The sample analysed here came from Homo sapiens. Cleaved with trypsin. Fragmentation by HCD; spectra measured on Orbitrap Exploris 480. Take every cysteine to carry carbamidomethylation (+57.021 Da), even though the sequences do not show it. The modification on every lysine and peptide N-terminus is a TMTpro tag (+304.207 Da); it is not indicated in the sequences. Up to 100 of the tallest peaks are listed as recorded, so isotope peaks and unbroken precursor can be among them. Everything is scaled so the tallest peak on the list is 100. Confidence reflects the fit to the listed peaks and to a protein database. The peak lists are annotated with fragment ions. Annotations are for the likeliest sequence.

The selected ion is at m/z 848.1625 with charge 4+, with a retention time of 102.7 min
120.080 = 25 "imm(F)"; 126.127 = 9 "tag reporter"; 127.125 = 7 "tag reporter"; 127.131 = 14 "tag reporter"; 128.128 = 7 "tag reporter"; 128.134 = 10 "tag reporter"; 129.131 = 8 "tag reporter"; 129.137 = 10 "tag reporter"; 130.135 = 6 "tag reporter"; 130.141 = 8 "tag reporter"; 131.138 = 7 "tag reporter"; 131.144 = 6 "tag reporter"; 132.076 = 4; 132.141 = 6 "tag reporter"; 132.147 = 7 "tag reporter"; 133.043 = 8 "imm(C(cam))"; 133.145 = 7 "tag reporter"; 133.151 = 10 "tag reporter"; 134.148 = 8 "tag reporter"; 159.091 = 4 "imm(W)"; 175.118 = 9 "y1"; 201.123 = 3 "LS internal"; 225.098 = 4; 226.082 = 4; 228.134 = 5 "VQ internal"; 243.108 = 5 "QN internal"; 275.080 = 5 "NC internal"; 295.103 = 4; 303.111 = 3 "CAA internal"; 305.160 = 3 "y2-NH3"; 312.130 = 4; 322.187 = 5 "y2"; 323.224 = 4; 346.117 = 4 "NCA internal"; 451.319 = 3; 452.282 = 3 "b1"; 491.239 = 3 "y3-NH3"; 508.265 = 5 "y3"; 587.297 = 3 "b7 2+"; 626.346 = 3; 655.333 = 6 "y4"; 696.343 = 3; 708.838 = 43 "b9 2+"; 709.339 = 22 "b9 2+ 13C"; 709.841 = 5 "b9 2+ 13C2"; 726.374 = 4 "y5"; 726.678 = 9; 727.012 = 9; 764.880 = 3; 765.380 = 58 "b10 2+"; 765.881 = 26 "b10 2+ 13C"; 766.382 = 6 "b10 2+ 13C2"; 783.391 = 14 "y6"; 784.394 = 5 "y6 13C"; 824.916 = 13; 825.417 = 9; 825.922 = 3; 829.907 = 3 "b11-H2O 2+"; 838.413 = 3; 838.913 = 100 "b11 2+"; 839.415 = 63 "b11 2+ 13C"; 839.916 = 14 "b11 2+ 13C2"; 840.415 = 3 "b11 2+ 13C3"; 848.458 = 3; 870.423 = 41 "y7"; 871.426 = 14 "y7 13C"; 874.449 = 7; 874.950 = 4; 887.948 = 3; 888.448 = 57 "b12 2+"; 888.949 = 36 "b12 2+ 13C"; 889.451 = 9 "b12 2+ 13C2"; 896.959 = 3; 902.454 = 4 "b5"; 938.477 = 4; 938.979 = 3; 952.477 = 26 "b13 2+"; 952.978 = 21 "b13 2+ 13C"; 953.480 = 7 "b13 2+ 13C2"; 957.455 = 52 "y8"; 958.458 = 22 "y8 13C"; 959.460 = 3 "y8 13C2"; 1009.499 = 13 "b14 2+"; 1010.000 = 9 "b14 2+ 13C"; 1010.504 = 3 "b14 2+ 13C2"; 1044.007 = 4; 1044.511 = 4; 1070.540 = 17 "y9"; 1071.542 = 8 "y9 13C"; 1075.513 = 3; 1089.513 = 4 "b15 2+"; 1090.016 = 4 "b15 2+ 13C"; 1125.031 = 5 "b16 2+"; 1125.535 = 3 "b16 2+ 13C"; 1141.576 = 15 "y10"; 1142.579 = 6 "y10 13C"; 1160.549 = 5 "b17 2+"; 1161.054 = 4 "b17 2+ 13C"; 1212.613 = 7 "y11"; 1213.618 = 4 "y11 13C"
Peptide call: FSTFDRDQDLFVQNCAALSSGAFWFR
Match confidence: 0.99
PTMs: only the fixed ones
Chemical formula: C148[13C]7H222N38[15N]2O44S
Theoretical neutral mass: 3388.6260 Da
Precursor mass error: -1.5 ppm
Intensity explained: 89%
Cleavages seen: 20 of 25
Species: Homo sapiens
Precursor neutral mass: 3388.621 Da